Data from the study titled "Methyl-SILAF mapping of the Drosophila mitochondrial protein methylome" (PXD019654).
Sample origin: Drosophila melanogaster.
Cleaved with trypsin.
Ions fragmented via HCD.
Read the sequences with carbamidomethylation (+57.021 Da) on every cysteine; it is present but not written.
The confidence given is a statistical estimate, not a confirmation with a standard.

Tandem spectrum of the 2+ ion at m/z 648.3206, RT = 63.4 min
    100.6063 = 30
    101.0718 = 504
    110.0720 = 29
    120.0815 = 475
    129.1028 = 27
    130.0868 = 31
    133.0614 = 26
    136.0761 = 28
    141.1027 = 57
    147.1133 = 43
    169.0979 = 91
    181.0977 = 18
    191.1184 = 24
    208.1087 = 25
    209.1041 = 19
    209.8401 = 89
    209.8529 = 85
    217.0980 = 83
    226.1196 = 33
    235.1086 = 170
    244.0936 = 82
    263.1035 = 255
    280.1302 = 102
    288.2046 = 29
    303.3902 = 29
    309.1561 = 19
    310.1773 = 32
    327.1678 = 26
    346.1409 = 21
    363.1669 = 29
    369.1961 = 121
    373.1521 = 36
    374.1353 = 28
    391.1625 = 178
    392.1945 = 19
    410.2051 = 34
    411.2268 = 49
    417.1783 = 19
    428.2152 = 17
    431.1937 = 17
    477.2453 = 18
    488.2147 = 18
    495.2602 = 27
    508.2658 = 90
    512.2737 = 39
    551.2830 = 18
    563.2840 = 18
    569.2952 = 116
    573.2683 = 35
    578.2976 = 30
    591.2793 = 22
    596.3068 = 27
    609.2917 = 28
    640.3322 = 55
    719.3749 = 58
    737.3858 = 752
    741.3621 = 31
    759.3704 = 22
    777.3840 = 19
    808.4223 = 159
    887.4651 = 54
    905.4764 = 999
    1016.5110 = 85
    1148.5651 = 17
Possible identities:
1. FDQPAPAGTTYK (99%)
Monoisotopic mass: 1294.6194 Da; Error: +5.6 ppm; Explained intensity: 84%; Cleavages seen: 11 of 11; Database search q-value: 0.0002
Marked peaks:
- 101.07: imm(Q)
- 120.08: imm(F)
- 129.10: y1-H2O
- 130.09: y1-NH3
- 136.08: imm(Y)
- 141.10: int. PA-CO
- 147.11: y1
- 169.10: int. PA
- 226.12: int. QP
- 235.11: a2
- 244.09: int. DQ
- 263.10: b2
- 310.18: y2
- 327.17: int. PAGT
- 363.17: a3
- 369.20: y7²⁺
- 373.15: b3-H2O
- 374.14: b3-NH3
- 391.16: b3
- 411.23: y3
- 428.22: int. PAGTT
- 488.21: b4
- 495.26: int. PAPAGT
- 508.27: y10-H2O²⁺
- 512.27: y4
- 551.28: y5-H2O
- 569.30: y5
- 591.28: int. PAGTTY
- 640.33: y6
- 719.37: y7-H2O
- 737.39: y7
- 808.42: y8
- 887.47: y9-H2O
- 905.48: y9
- 1016.51: y10-NH3
- 1148.57: y11